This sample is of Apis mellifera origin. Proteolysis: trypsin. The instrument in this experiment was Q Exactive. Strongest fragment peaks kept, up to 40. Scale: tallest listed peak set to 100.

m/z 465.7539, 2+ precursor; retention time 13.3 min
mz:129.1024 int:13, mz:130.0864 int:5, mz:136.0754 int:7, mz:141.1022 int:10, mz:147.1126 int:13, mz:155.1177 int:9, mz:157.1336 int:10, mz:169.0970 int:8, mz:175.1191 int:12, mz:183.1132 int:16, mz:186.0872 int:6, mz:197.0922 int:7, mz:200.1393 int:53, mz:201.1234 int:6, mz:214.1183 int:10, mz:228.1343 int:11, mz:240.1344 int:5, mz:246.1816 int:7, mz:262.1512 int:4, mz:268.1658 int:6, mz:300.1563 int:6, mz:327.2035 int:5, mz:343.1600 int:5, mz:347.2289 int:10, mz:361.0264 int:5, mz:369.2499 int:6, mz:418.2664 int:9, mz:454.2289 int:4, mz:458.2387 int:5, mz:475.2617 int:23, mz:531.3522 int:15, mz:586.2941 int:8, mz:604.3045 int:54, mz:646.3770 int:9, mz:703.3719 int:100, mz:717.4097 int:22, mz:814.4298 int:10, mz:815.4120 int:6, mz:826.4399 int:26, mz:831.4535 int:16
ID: NLVENVSR
Match confidence: 99%
Molecular formula: C38H67N13O14
Precursor mass error: +0.2 ppm
Backbone bonds with an ion: 5 of 7
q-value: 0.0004
Protein match: Multiple inositol polyphosphate phosphatase 1 (LOC100577002, A0A7M7GS32)
Position in protein: 231-238
Taxon: Apis mellifera
Order not shown by the fragments: N1-L2, N5-V6
Peak identities: 175.1191 (y1), 262.1512 (y2), 475.2617 (y4), 604.3045 (y5), 703.3719 (y6), 228.1343 (b2), 327.2035 (b3), 458.2387 (y4-NH3), 586.2941 (y5-H2O), 200.1393 (a2), 343.1600 (int VEN)
Probable second peptide in the scan: VNADLATVK [z=2] - 147.1126 (y1), 214.1183 (b2), 246.1816 (y2), 347.2289 (y3), 418.2664 (y4), 531.3522 (y5), 646.3770 (y6), 717.4097 (y7), 831.4535 (y8)